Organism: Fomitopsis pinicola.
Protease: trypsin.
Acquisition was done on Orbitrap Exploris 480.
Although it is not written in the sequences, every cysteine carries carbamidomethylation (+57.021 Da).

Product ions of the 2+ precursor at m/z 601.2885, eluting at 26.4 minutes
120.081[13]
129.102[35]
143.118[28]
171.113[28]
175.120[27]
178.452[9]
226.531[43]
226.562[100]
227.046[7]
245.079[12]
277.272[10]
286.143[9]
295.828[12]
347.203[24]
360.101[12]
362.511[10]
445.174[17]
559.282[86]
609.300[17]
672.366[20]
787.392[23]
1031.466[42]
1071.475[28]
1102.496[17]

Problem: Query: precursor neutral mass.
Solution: Using (m/z − 1.00728) × 2, the mass is 1200.562 Da.

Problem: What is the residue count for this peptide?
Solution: It has 11 residues.

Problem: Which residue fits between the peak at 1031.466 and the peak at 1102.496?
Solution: A difference of 71.030 is observed; it matches alanine (A), residue mass 71.037.

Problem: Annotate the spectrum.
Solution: 175.120 (y1 +R), 347.203 (y3 +TA), 559.282 (y5 +PD), 672.366 (y6 +I), 787.392 (y7 +D), 1031.466 (y9 +DE), 1102.496 (y10 +A), 171.113 (b2 +VA), 143.118 (a2), 245.079 (internal DE), 360.101 (internal DED)

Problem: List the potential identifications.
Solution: VADEDIPDTAR
Probability correct: 99%

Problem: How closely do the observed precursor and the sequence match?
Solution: We calculate m/z 601.2884, so the error is +0.2 ppm.

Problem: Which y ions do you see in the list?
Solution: y1, y3, y5, y6, y7, y9 and y10.

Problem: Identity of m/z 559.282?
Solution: What appears at m/z 559.282 is y5, namely the last 5 residues (PDTAR), charge 1+.

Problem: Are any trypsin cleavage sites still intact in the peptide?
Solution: Count: 0.